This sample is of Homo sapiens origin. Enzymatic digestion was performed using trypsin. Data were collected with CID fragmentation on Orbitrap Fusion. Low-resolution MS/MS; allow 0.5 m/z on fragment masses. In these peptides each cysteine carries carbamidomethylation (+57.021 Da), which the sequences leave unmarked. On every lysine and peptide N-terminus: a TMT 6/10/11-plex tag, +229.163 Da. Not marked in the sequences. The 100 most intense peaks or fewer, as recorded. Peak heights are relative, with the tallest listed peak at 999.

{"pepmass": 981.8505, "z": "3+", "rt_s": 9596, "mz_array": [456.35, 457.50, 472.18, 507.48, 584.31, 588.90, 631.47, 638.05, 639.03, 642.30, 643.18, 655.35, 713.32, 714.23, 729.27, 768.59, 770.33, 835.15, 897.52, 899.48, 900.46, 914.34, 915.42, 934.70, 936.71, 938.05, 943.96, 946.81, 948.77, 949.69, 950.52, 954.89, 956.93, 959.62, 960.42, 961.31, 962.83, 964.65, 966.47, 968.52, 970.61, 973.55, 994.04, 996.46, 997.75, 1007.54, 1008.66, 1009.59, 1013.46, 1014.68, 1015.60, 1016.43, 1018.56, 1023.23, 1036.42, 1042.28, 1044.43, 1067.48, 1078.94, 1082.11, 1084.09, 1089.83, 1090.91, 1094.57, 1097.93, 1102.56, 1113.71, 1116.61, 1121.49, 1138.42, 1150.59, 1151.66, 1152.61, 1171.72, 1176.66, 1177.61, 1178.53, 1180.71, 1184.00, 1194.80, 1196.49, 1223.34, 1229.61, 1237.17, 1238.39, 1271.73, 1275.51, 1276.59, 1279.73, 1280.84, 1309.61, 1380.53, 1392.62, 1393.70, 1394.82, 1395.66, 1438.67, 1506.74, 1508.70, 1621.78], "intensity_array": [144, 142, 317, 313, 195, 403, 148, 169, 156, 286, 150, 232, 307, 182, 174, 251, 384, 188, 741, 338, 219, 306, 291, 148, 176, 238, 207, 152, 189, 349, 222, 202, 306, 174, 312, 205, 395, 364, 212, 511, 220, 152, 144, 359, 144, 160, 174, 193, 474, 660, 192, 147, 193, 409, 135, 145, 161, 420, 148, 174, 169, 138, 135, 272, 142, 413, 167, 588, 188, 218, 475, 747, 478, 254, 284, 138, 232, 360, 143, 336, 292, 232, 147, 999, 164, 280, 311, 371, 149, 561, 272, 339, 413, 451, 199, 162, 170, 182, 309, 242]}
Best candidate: QEELGGAVYVYLNQGGHWAGISPLR
Probability correct: 0.99
Calculated monoisotopic mass: 2942.5242 Da
Mass error: +1.9 ppm
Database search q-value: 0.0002
Protein: Integrin alpha-7 (ITGA7, Q13683)
Species: Homo sapiens
Observed mass: 2942.530 Da
Stretches of unproven order: Q1-E2, E3-L4, G5-A7, N13-Q14, G20-I21, S22-R25
Fragment ions: 472.18 y4, 642.30 y6, 643.18 y6 isotope, 713.32 y7, 714.23 y7 isotope, 729.27 b4, 835.15 y15++, 897.52 b14++, 899.48 y8, 900.46 y8 isotope, 914.34 b7, 966.47 y17++, 1013.46 b8, 1018.56 y9-H2O, 1023.23 b17++, 1036.42 y9, 1150.59 y11, 1151.66 b19++, 1176.66 b9, 1177.61 b9 isotope, 1229.61 y23++, 1275.51 b10, 1392.62 y13, 1393.70 y13 isotope, 1438.67 b11